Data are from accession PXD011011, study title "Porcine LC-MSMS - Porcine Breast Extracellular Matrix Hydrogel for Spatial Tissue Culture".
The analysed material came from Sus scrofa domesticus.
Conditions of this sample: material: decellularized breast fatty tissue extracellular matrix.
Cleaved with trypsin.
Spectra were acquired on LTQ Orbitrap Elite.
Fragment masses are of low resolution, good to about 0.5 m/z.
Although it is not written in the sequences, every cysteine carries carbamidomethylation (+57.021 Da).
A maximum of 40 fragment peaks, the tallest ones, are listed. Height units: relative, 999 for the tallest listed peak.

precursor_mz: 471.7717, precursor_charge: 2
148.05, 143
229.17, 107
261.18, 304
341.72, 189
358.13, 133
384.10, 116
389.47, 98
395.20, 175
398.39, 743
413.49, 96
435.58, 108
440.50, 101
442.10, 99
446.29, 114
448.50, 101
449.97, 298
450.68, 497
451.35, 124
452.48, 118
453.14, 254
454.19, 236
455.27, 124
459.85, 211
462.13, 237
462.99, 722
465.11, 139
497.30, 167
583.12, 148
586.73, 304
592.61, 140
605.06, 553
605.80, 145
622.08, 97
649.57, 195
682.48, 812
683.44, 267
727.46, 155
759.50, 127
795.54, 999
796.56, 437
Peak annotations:
- y1+, 148.05
- y2+, 261.18
- y5+, 446.29
- b4+, 497.30
- b7+, 682.48
- b8+, 795.54
- b8++, 398.39
- parent-H2O++, 462.99
- b7+ M+1, 683.44
- b8+ M+1, 796.56
Peptide candidates: {"RINIGGALE": 0.98}
Error: -0.6 ppm; Matched intensity: 46%; Cleavages seen: 3 of 8; Precursor neutral mass: 941.529 Da; Cleavage: one end was not made by the enzyme; Order taken from the database: R1-I4, G5-A7